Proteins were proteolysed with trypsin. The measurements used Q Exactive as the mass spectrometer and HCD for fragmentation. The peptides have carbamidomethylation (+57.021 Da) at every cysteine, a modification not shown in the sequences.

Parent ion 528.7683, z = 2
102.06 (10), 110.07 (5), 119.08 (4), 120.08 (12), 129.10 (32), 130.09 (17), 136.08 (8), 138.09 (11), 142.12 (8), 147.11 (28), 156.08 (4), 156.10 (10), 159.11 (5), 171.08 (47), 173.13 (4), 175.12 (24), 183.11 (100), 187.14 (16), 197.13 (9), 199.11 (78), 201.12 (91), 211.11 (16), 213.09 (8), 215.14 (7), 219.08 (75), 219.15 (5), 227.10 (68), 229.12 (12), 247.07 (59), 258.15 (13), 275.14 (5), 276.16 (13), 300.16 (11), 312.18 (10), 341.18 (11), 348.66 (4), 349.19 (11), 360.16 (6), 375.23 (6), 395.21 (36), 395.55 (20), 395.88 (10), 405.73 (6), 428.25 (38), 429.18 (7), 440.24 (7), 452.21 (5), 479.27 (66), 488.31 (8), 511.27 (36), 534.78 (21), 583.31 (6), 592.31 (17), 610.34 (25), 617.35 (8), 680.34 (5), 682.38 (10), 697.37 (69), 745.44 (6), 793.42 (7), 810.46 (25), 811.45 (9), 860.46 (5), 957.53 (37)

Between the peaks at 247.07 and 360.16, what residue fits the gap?
Subtraction gives 113.09, which matches the residue mass of leucine or isoleucine (L/I) (113.08).

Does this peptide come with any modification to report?
The answer is no.

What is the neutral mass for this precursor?
It is 1055.522 Da, since (m/z − 1.00728) × 2 gives that value.

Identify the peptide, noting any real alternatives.
- DMLSVAQHR - 0.99

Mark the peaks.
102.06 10 unknown
110.07 5 imm H
119.08 4 unknown
120.08 12 unknown
129.10 32 unknown
130.09 17 unknown
136.08 8 unknown
138.09 11 unknown
142.12 8 unknown
147.11 28 unknown
156.08 4 unknown
156.10 10 unknown
159.11 5 unknown
171.08 47 unknown
173.13 4 unknown
175.12 24 y1
183.11 100 unknown
187.14 16 unknown
197.13 9 unknown
199.11 78 unknown
201.12 91 unknown
211.11 16 unknown
213.09 8 unknown
215.14 7 unknown
219.08 75 a2
219.15 5 unknown
227.10 68 unknown
229.12 12 unknown
247.07 59 b2
258.15 13 int. SVA
275.14 5 unknown
276.16 13 unknown
300.16 11 unknown
312.18 10 y2
341.18 11 unknown
348.66 4 unknown
349.19 11 y6++
360.16 6 b3
375.23 6 unknown
395.21 36 unknown
395.55 20 unknown
395.88 10 unknown
405.73 6 y7++
428.25 38 unknown
429.18 7 b4-H2O
440.24 7 y3
452.21 5 unknown
479.27 66 unknown
488.31 8 unknown
511.27 36 y4
534.78 21 unknown
583.31 6 unknown
592.31 17 unknown
610.34 25 y5
617.35 8 unknown
680.34 5 y6-NH3
682.38 10 unknown
697.37 69 y6
745.44 6 unknown
793.42 7 unknown
810.46 25 y7
811.45 9 unknown
860.46 5 unknown
957.53 37 unknown

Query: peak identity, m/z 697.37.
m/z 697.37, ion y6, the last 6 residues (SVAQHR), charge 1+.

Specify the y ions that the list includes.
y1, y2, y3, y4, y5, y6 and y7.